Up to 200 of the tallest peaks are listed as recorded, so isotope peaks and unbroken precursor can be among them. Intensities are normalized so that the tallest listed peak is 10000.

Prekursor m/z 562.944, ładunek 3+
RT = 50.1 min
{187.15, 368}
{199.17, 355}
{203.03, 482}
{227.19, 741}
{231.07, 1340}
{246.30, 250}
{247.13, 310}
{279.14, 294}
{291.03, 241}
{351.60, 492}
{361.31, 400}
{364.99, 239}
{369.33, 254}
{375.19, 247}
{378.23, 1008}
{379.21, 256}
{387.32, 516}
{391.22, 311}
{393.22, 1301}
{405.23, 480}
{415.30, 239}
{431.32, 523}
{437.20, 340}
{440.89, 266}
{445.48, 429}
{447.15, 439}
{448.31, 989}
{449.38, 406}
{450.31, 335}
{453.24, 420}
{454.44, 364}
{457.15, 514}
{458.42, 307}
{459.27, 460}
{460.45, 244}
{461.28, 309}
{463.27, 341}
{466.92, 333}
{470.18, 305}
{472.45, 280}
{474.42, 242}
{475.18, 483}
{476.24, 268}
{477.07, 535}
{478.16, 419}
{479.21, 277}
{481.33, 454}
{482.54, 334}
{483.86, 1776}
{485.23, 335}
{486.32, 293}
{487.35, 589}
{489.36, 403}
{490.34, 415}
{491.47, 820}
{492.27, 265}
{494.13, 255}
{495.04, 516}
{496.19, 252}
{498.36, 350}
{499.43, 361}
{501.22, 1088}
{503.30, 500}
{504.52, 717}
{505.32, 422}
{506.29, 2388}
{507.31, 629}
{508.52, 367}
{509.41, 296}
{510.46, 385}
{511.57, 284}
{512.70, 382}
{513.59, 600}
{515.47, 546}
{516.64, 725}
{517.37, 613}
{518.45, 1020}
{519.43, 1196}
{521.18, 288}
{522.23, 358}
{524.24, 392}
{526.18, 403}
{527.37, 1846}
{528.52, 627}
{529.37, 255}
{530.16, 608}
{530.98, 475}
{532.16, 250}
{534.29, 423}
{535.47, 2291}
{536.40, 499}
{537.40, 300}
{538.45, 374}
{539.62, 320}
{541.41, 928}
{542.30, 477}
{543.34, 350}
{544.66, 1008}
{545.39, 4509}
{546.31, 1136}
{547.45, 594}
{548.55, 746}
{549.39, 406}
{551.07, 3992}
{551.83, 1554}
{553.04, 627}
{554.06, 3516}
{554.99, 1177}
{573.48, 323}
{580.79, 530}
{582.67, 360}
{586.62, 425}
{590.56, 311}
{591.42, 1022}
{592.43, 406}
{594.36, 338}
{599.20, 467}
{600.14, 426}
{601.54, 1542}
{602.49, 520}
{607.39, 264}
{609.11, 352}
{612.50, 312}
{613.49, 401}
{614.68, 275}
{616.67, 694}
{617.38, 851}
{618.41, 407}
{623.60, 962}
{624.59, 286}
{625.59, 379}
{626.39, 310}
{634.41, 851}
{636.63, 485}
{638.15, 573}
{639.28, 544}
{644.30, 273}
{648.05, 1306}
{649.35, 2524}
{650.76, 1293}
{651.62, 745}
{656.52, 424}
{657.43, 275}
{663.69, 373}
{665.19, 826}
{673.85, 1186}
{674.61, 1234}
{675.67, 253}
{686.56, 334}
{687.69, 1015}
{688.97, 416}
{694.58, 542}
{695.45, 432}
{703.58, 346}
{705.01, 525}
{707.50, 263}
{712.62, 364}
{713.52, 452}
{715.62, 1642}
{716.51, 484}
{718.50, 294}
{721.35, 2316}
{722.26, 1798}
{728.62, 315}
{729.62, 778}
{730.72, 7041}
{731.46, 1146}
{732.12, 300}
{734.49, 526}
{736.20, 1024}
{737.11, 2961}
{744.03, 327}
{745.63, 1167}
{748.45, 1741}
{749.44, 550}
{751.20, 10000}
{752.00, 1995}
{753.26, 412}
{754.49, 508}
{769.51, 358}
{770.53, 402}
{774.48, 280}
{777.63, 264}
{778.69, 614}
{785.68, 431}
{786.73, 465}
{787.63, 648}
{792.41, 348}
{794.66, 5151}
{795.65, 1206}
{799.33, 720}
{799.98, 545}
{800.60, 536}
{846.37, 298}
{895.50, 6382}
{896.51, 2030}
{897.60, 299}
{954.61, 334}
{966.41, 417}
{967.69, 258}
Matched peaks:
393.22 y3 +M[Oxidation]AR
506.29 y4 +L
634.41 y5 +Q
721.35 y6 +S
792.41 y7 +A
617.38 b6
895.50 b8 +YD
448.31 b8²⁺
483.86 b9²⁺ +A
591.42 b11²⁺ +SQ
648.05 b12²⁺ +L
518.45 b5 or b10-H2O²⁺
507.31 y4 M+1
618.41 b6 M+1
896.51 b8 M+1
Candidate sequences: {"IM[Oxidation]GLSVYDASQLM[Oxidation]AR": 0.90}
Mods: oxidation on M2 and oxidation on M13
Formula: C71H119N19O24S2
Calculated mass: 1685.8117 Da
Matched intensity: 15%
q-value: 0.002

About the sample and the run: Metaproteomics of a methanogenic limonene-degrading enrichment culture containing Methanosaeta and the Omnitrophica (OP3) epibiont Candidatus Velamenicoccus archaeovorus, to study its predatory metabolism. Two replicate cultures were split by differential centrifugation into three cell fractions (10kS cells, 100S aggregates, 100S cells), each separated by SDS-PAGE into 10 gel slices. The digestion used trypsin. Measured on LTQ Orbitrap Velos (CID). Expect fragment mass errors of up to 0.5 m/z.